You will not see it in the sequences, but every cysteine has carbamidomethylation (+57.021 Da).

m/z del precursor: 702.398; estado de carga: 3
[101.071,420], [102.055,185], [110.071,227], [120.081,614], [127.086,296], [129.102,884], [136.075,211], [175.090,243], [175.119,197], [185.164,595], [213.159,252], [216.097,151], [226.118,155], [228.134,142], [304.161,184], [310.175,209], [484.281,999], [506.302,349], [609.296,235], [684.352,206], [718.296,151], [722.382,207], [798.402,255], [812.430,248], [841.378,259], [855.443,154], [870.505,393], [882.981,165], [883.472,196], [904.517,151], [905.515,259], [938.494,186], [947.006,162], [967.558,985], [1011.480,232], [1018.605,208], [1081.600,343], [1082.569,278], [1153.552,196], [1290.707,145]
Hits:
* VLQNDIDLLNPPVELEKR | probable, 90%
Modifications: none
Chemical formula: C93H157N25O30
Monoisotopic mass: 2104.1528 Da
Intensity explained: 43%
Observed mass: 2104.172 Da
Fragment matches: 484.281 y_8++, 967.558 y_8, 185.164 a_2, 101.071 Q immonium, 870.505 y_7, 1081.600 y_9, 798.402 b_7, 213.159 b_2, 175.119 y_1, 938.494 y_16-NH3++, 102.055 E immonium, 882.981 y_15++, 947.006 y_16++

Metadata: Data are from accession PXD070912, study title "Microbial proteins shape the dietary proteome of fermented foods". Sample details: material: tempeh; extract: SDS lysate, S-Trap tryptic peptides. Protease for the digest: trypsin. Acquisition: HCD on Orbitrap Exploris 480.